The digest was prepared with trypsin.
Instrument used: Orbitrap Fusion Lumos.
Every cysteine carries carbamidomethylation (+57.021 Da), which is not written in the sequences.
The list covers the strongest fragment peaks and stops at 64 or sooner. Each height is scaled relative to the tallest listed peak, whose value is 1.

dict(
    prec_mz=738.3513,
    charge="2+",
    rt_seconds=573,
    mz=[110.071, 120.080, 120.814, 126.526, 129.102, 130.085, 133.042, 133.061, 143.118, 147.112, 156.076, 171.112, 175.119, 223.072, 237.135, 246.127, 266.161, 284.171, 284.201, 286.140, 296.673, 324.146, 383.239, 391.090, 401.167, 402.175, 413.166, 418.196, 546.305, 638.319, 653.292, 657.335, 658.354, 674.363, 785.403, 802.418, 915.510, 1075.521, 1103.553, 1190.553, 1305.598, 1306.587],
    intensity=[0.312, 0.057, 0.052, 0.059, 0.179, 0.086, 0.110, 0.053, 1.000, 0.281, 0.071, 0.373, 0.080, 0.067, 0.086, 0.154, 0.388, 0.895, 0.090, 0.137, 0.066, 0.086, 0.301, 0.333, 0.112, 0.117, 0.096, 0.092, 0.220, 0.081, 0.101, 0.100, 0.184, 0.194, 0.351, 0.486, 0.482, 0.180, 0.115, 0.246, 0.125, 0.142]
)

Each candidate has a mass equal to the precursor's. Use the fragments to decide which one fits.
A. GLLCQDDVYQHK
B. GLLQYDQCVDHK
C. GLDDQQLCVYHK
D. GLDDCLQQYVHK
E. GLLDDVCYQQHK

D
b and y ions matched in the spectrum: 7 for A, 6 for B, 10 for C, 14 for D and 6 for E.

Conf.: 0.99
Explained peaks:
  147.112 y1
  284.171 y2
  383.239 y3
  546.305 y4
  674.363 y5
  802.418 y6
  915.510 y7
  1075.521 y8
  1190.553 y9
  1305.598 y10
  653.292 y10++
  171.112 b2
  286.140 b3
  401.167 b4
  129.102 y1-H2O
  130.085 y1-NH3
  266.161 y2-H2O
  657.335 y5-NH3
  785.403 y6-NH3
  143.118 a2
  237.135 internal VH
  391.090 internal DDC
  110.071 immonium H
  133.042 immonium C(cam)